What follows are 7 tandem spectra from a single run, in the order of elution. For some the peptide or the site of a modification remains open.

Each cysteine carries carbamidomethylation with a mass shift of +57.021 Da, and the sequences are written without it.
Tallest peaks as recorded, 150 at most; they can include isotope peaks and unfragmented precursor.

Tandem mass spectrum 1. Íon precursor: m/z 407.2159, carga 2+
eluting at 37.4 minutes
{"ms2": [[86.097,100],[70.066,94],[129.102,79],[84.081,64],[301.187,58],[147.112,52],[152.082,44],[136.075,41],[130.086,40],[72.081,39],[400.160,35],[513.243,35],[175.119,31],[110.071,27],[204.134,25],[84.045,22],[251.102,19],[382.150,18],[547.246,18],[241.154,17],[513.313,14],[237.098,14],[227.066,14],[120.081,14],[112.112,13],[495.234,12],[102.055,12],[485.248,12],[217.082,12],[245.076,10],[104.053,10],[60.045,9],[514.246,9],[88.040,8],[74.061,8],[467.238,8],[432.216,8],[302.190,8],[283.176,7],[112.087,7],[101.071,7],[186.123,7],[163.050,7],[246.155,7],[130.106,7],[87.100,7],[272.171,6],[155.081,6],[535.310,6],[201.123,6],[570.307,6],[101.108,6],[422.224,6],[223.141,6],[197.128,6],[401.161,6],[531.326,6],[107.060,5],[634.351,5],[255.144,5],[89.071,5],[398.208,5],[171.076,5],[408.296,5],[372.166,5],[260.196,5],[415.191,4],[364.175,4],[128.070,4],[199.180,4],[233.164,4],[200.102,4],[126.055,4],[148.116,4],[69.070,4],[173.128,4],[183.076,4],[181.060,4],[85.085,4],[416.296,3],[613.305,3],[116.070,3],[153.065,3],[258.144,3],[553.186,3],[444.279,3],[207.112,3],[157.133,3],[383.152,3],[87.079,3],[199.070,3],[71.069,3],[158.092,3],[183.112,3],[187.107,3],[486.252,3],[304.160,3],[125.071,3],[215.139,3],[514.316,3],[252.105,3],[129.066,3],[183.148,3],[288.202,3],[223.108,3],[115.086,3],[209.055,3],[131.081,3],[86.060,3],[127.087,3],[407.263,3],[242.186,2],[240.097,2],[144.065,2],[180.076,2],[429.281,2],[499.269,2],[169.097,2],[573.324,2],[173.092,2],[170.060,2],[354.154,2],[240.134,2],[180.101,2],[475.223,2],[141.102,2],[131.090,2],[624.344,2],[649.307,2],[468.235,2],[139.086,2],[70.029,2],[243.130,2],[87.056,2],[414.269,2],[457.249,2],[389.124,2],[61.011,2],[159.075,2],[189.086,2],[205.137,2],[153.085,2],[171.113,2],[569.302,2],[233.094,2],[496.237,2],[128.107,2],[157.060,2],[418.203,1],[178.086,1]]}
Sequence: [Acetyl]-HGYIPGK [0.80]
Peak labels:
| m/z | ion |
|---|---|
| 70.066 | immonium P |
| 71.069 | immonium P 13C |
| 84.081 | immonium K-NH3 |
| 85.085 | immonium K-NH3 13C |
| 86.097 | immonium L/I |
| 87.100 | immonium L/I 13C |
| 101.108 | immonium K |
| 110.071 | immonium H |
| 127.087 | internal-PG-CO |
| 129.102 | y1-H2O+ |
| 130.086 | y1-NH3+ |
| 130.106 | y1-H2O+ 13C |
| 131.090 | y1-NH3+ 13C |
| 136.075 | immonium Y |
| 147.112 | y1+ |
| 148.116 | y1+ 13C |
| 152.082 | a1+ |
| 153.085 | a1+ 13C |
| 155.081 | internal-PG |
| 180.076 | b1+ |
| 186.123 | y2-H2O+ |
| 187.107 | y2-NH3+ |
| 204.134 | y2+ |
| 205.137 | y2+ 13C |
| 237.098 | b2+ |
| 283.176 | y3-H2O+ |
| 301.187 | y3+ |
| 302.190 | y3+ 13C |
| 372.166 | a3+ |
| 382.150 | b3-H2O+ |
| 383.152 | b3-H2O+ 13C |
| 398.208 | precursor-H2O++ |
| 400.160 | b3+ |
| 401.161 | b3+ 13C |
| 414.269 | y4+ |
| 485.248 | a4+ |
| 486.252 | a4+ 13C |
| 495.234 | b4-H2O+ |
| 496.237 | b4-H2O+ 13C |
| 513.243 | b4+ |
| 514.246 | b4+ 13C |
| 634.351 | y6+ |
| 649.307 | b6-H2O+ |

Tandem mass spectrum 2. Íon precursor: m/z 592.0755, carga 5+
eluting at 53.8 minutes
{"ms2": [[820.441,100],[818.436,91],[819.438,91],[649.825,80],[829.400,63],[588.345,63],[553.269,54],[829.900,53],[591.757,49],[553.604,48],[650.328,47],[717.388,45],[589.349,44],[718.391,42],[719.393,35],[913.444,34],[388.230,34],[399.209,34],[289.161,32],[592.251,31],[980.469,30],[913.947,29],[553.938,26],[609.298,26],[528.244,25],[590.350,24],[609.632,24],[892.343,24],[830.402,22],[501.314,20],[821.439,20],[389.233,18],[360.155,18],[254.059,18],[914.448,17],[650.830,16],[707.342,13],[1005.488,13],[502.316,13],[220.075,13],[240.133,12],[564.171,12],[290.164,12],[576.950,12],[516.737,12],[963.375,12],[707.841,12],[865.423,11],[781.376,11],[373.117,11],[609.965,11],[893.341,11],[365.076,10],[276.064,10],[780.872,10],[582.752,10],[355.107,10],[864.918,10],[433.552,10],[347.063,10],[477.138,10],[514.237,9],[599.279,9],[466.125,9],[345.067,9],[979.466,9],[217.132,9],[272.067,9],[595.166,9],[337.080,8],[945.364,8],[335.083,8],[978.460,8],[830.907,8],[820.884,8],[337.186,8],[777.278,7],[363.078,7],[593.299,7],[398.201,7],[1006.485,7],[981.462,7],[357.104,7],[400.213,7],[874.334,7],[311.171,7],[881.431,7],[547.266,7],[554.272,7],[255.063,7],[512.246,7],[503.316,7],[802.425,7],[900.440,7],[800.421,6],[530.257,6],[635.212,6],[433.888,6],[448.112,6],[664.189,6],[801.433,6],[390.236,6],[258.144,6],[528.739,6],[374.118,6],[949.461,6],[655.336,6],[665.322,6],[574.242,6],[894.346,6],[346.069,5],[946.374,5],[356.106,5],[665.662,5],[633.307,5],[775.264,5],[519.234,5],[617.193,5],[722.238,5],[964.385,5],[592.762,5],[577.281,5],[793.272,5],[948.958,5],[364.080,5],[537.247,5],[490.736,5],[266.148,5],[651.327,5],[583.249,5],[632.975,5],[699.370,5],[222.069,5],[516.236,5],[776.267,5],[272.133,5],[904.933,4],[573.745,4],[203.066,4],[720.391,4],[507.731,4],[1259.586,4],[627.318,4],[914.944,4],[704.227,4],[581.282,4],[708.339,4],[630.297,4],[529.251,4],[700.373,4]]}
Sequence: VASASGGSCDAPAPAPFN[Deamidated]HRPGSHLDSHR [0.90] or VASASGGSCDAPAPAPFNHR[Deamidated]PGSHLDSHR [0.10]
Positional isomers that this scan does not fully resolve.
Elemental formula: C123H186N42O42S | Bonds covered: 15 of 28
Peak labels under the best match:
| m/z | ion |
|---|---|
| 240.133 | b3-H2O+ |
| 258.144 | b3+ |
| 266.148 | internal-PAP |
| 311.171 | b4-H2O+ |
| 337.186 | internal-APAP |
| 360.155 | internal-PFN[Deamidated] |
| 398.201 | b5-H2O+ |
| 399.209 | y3+ |
| 400.213 | y3+ 13C |
| 433.552 | y11+++ |
| 433.888 | y11+++ 13C |
| 512.246 | b7-H2O+ |
| 514.237 | y4+ |
| 528.244 | internal-PAPFN[Deamidated] |
| 529.251 | internal-PAPFN[Deamidated] 13C |
| 530.257 | b7+ |
| 553.269 | y14+++ |
| 553.604 | y14+++ 13C |
| 553.938 | y14+++ 13C2 |
| 554.272 | y14+++ 13C3 |
| 576.950 | y15+++ |
| 577.281 | y15+++ 13C |
| 599.279 | b8-H2O+ |
| 609.298 | y16+++ |
| 609.632 | y16+++ 13C |
| 609.965 | y16+++ 13C2 |
| 627.318 | y5+ |
| 632.975 | y17+++ |
| 633.307 | y17+++ 13C |
| 649.825 | y11++ |
| 650.328 | y11++ 13C |
| 650.830 | y11++ 13C2 |
| 651.327 | y11++ 13C3 |
| 665.322 | y18+++ |
| 665.662 | y18+++ 13C |
| 707.342 | y12++ |
| 707.841 | y12++ 13C |
| 708.339 | y12++ 13C2 |
| 780.872 | y13++ |
| 781.376 | y13++ 13C |
| 820.884 | y14-NH3++ |
| 829.400 | y14++ |
| 829.900 | y14++ 13C |
| 830.402 | y14++ 13C2 |
| 830.907 | y14++ 13C3 |
| 864.918 | y15++ |
| 865.423 | y15++ 13C |
| 874.334 | b10-H2O+ |
| 892.343 | b10+ |
| 893.341 | b10+ 13C |
| 894.346 | b10+ 13C2 |
| 904.933 | y16-NH3++ |
| 913.444 | y16++ |
| 913.947 | y16++ 13C |
| 914.448 | y16++ 13C2 |
| 914.944 | y16++ 13C3 |
| 945.364 | b11-H2O+ |
| 946.374 | b11-H2O+ 13C |
| 948.958 | y17++ |
| 949.461 | y17++ 13C |
| 963.375 | b11+ |
| 964.385 | b11+ 13C |
| 1005.488 | y9+ |
| 1006.485 | y9+ 13C |

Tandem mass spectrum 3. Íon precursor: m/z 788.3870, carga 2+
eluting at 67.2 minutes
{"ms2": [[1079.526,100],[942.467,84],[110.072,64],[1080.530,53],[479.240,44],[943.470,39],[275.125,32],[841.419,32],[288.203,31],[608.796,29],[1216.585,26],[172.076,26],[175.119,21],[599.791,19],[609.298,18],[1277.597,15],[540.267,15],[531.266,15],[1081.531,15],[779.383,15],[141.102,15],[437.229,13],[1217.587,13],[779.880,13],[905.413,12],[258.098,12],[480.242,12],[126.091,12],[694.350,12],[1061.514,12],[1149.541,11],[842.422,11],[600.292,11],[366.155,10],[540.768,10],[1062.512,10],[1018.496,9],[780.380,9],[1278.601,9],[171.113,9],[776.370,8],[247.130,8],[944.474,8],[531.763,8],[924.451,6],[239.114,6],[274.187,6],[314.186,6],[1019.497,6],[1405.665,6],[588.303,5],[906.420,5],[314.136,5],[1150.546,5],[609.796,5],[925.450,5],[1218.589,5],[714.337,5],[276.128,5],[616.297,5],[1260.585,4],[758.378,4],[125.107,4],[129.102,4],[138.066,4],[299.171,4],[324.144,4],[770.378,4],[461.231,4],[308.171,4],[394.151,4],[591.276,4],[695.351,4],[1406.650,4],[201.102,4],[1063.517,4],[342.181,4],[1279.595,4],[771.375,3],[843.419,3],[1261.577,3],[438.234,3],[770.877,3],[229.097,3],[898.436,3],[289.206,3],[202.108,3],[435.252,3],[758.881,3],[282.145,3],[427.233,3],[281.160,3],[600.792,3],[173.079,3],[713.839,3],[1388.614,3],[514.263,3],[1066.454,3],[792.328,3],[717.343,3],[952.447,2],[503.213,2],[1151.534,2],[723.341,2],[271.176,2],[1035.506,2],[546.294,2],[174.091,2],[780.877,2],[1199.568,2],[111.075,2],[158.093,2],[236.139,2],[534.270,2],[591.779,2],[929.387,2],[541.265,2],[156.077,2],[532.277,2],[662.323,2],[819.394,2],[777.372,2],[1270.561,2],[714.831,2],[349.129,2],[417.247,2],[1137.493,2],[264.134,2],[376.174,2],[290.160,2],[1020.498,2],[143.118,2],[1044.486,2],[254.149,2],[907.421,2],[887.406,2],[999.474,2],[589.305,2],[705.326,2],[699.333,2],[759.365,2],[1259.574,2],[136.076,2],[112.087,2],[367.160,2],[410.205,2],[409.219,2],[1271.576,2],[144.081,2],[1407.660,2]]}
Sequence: [Acetyl]-KQQMLENQMEVR [0.85] or K[Acetyl]QQMLENQMEVR [0.05]
Positional isomers that this scan does not fully resolve.
Elemental formula: C64H110N20O22S2 | Bonds covered: 10 of 11
Peak labels under the best match:
| m/z | ion |
|---|---|
| 112.087 | immonium R-NH3 |
| 143.118 | a1+ |
| 158.093 | y1-NH3+ |
| 171.113 | b1+ |
| 175.119 | y1+ |
| 271.176 | a2+ |
| 274.187 | y2+ |
| 281.160 | b2-H2O+ |
| 282.145 | b2-NH3+ |
| 299.171 | b2+ |
| 409.219 | b3-H2O+ |
| 410.205 | b3-NH3+ |
| 427.233 | b3+ |
| 534.270 | y4+ |
| 662.323 | y5+ |
| 776.370 | y6+ |
| 777.372 | y6+ 13C |
| 779.383 | precursor-H2O++ |
| 779.880 | precursor-H2O++ 13C |
| 780.380 | precursor-H2O++ 13C2 |
| 780.877 | precursor-H2O++ 13C3 |
| 887.406 | y7-H2O+ |
| 905.413 | y7+ |
| 906.420 | y7+ 13C |
| 907.421 | y7+ 13C2 |
| 1018.496 | y8+ |
| 1019.497 | y8+ 13C |
| 1020.498 | y8+ 13C2 |
| 1149.541 | y9+ |
| 1150.546 | y9+ 13C |
| 1277.597 | y10+ |
| 1278.601 | y10+ 13C |
| 1279.595 | y10+ 13C2 |
| 1405.665 | y11+ |

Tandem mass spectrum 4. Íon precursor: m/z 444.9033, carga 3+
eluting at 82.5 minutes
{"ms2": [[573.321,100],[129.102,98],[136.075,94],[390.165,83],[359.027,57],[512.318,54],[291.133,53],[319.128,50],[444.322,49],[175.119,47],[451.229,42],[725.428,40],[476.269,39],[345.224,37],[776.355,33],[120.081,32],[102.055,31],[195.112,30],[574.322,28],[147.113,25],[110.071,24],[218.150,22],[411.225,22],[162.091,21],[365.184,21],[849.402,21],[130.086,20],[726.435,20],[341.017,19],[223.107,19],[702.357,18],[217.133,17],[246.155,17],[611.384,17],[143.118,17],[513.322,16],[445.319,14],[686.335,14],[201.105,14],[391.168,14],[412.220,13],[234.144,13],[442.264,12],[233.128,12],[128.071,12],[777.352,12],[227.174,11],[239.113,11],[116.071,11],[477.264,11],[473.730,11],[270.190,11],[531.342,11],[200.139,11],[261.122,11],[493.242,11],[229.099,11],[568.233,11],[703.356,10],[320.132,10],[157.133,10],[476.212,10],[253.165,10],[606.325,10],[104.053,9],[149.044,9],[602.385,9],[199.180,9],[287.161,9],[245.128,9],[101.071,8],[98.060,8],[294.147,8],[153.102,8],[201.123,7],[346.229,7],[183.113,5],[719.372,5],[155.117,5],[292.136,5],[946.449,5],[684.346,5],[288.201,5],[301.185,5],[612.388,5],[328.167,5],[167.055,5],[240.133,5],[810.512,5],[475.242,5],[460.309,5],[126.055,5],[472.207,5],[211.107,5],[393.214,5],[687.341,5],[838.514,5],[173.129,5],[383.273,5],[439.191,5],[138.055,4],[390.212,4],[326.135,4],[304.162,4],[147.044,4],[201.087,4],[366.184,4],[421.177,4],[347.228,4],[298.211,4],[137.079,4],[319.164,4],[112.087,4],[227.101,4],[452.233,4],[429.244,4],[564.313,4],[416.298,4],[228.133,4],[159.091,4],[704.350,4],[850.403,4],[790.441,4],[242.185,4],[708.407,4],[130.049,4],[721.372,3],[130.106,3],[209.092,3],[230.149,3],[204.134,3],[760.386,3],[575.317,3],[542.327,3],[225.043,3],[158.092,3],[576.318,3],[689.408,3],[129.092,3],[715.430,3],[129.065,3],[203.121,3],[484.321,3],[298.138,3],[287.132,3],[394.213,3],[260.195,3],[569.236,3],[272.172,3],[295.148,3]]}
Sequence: [Delta:H(2)C(2)]-YEALKEPMVAR [0.90]
Bonds covered: 8 of 10
Peak labels:
| m/z | ion |
|---|---|
| 102.055 | immonium E |
| 104.053 | immonium M |
| 112.087 | immonium R-NH3 |
| 136.075 | immonium Y |
| 137.079 | immonium Y 13C |
| 158.092 | y1-NH3+ |
| 162.091 | a1+ |
| 175.119 | y1+ |
| 246.155 | y2+ |
| 287.161 | y5++ |
| 291.133 | a2+ |
| 292.136 | a2+ 13C |
| 319.128 | b2+ |
| 320.132 | b2+ 13C |
| 328.167 | internal-PMV |
| 345.224 | y3+ |
| 346.229 | y3+ 13C |
| 390.165 | b3+ |
| 391.168 | b3+ 13C |
| 442.264 | internal-EALK |
| 476.269 | y4+ |
| 573.321 | y5+ |
| 574.322 | y5+ 13C |
| 684.346 | y6-H2O+ |
| 702.357 | y6+ |
| 703.356 | y6+ 13C |
| 760.386 | b6+ |

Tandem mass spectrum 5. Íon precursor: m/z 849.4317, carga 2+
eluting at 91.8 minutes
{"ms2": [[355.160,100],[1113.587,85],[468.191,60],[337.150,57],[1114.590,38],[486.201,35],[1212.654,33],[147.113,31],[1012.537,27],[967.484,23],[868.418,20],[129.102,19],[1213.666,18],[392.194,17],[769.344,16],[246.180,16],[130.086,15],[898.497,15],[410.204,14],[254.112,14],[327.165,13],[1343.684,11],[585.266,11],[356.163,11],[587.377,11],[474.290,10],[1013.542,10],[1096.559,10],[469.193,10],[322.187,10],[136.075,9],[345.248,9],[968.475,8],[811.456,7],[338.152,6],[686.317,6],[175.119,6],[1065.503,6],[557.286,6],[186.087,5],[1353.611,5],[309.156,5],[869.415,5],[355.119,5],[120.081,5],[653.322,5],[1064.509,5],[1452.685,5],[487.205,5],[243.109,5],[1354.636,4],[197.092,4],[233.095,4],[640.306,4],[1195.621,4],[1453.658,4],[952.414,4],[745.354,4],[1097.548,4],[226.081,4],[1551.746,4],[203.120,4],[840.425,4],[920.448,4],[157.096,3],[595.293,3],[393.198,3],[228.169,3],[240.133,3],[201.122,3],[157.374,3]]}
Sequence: VN[Ammonia-loss]GTMVTNSSHLEVVK [0.75]
Peak labels:
| m/z | ion |
|---|---|
| 129.102 | y1-H2O+ |
| 130.086 | y1-NH3+ |
| 147.113 | y1+ |
| 197.092 | b2+ |
| 201.122 | internal-VT |
| 228.169 | y2-H2O+ |
| 233.095 | internal-TM |
| 246.180 | y2+ |
| 254.112 | b3+ |
| 327.165 | a4+ |
| 337.150 | b4-H2O+ |
| 338.152 | b4-H2O+ 13C |
| 345.248 | y3+ |
| 355.160 | b4+ |
| 356.163 | b4+ 13C |
| 468.191 | b5-H2O+ |
| 469.193 | b5-H2O+ 13C |
| 474.290 | y4+ |
| 486.201 | b5+ |
| 487.205 | b5+ 13C |
| 585.266 | b6+ |
| 587.377 | y5+ |
| 686.317 | b7+ |
| 811.456 | y7+ |
| 840.425 | precursor-H2O++ |
| 898.497 | y8+ |
| 1012.537 | y9+ |
| 1013.542 | y9+ 13C |
| 1096.559 | y10-NH3+ |
| 1113.587 | y10+ |
| 1114.590 | y10+ 13C |
| 1195.621 | y11-NH3+ |
| 1212.654 | y11+ |
| 1213.666 | y11+ 13C |
| 1343.684 | y12+ |
| 1353.611 | b13+ |
| 1452.685 | b14+ |
| 1551.746 | b15+ |

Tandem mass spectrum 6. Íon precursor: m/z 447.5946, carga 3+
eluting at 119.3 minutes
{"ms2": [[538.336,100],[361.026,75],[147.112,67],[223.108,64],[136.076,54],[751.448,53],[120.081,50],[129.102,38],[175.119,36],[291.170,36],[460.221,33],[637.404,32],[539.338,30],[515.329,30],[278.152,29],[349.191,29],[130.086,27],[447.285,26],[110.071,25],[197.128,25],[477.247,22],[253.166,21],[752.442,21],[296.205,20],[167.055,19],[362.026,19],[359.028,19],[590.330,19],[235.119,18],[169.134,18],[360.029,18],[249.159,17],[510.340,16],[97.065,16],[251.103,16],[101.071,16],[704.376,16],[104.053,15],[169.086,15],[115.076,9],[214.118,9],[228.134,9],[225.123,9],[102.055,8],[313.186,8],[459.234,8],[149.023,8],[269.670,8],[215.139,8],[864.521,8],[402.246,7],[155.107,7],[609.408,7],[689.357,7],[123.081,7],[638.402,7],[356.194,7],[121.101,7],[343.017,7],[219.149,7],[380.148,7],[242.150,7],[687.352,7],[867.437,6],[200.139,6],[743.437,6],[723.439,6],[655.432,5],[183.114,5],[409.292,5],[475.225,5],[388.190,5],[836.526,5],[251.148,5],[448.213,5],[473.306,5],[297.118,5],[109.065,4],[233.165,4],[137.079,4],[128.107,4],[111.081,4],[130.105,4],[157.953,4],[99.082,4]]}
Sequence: [Delta:H(2)C(2)]-LRLEVNLQAMK [0.75]
Peak labels:
| m/z | ion |
|---|---|
| 101.071 | immonium Q |
| 102.055 | immonium E |
| 104.053 | immonium M |
| 129.102 | y1-H2O+ |
| 130.086 | y1-NH3+ |
| 130.105 | y1-H2O+ 13C |
| 147.112 | y1+ |
| 269.670 | b4++ |
| 278.152 | y2+ |
| 296.205 | b2+ |
| 313.186 | internal-LQA |
| 349.191 | y3+ |
| 356.194 | internal-NLQ |
| 409.292 | b3+ |
| 459.234 | y4-H2O+ |
| 460.221 | y4-NH3+ |
| 477.247 | y4+ |
| 510.340 | a4+ |
| 538.336 | b4+ |
| 539.338 | b4+ 13C |
| 590.330 | y5+ |
| 609.408 | a5+ |
| 637.404 | b5+ |
| 638.402 | b5+ 13C |
| 687.352 | y6-NH3+ |
| 704.376 | y6+ |
| 751.448 | b6+ |
| 864.521 | b7+ |

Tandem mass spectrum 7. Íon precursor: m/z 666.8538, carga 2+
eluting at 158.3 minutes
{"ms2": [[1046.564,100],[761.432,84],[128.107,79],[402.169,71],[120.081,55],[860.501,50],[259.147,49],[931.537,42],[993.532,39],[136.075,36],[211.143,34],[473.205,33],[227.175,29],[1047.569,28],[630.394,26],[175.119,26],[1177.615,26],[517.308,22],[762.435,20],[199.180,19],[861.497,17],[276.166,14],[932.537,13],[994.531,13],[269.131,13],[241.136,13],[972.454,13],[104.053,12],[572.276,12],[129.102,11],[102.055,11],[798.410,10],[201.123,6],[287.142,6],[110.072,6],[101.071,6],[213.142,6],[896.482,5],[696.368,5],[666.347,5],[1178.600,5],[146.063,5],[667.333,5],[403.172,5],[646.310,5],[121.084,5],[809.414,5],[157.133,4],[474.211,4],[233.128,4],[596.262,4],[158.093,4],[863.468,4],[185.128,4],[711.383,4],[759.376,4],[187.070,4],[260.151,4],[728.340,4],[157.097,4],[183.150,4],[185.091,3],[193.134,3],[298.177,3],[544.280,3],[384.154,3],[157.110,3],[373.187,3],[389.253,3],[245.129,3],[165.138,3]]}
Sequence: [Acetyl]-LMDAVMLQLTR [0.85]
Elemental formula: C57H101N15O17S2 | Bonds covered: 10 of 10
Peak labels:
| m/z | ion |
|---|---|
| 101.071 | immonium Q |
| 104.053 | immonium M |
| 128.107 | a1+ |
| 157.110 | y1-H2O+ |
| 158.093 | y1-NH3+ |
| 175.119 | y1+ |
| 187.070 | internal-DA |
| 245.129 | internal-ML |
| 259.147 | a2+ |
| 260.151 | a2+ 13C |
| 269.131 | b2-H2O+ |
| 276.166 | y2+ |
| 287.142 | b2+ |
| 373.187 | internal-MLQ |
| 384.154 | b3-H2O+ |
| 389.253 | y3+ |
| 402.169 | b3+ |
| 403.172 | b3+ 13C |
| 473.205 | b4+ |
| 474.211 | b4+ 13C |
| 517.308 | y4+ |
| 544.280 | a5+ |
| 572.276 | b5+ |
| 630.394 | y5+ |
| 761.432 | y6+ |
| 762.435 | y6+ 13C |
| 860.501 | y7+ |
| 861.497 | y7+ 13C |
| 931.537 | y8+ |
| 932.537 | y8+ 13C |
| 1046.564 | y9+ |
| 1047.569 | y9+ 13C |
| 1177.615 | y10+ |

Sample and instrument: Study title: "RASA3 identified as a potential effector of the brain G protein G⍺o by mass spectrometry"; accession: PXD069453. The sample originates from Mus musculus. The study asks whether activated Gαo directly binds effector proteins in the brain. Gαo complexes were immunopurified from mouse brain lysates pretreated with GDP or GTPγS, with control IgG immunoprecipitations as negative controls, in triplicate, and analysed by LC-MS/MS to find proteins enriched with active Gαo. Experimental condition: material: whole brain lysate immunoprecipitate; treatment: control IgG IP; extract: gel plug in-gel tryptic digest. The proteins were cleaved with trypsin. Measurements were performed with Q Exactive Plus as the instrument.